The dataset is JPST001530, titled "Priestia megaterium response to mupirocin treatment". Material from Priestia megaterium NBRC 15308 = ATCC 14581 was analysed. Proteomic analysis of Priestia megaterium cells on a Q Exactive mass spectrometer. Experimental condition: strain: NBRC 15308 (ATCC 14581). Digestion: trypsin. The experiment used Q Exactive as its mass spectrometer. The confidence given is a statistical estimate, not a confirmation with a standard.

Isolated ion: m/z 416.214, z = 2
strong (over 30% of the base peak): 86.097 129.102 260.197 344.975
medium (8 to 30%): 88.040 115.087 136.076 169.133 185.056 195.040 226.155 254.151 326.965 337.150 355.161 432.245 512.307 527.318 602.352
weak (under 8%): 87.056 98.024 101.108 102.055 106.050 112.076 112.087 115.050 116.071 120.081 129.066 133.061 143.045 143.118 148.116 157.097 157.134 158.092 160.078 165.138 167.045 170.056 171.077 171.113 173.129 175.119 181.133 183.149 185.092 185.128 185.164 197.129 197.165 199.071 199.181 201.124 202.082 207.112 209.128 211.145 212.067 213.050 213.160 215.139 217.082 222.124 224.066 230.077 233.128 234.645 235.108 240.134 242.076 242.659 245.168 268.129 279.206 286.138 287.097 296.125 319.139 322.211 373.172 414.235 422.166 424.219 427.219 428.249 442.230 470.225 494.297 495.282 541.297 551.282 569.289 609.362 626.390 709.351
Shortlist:
1. DNGLGDLK (fairly confident)
PTMs: none; Elemental formula: C34H58N10O14; Monoisotopic mass: 830.4134 Da; Bond coverage: 4 of 7; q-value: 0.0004; Neutral mass: 830.413 Da
Fragment annotation: L/I immonium at 86.097 | N immonium at 87.056 | a(1) at 88.040 | K immonium at 101.108 | y(1)-H2O at 129.102 | a(2) at 202.082 | b(2)-H2O at 212.067 | b(2)-NH3 at 213.050 | b(2) at 230.077 | y(2) at 260.197 | int(LGD) at 286.138 | b(3) at 287.097 | y(4)-H2O at 414.235 | y(4) at 432.245 | y(5)-H2O at 527.318 | y(6) at 602.352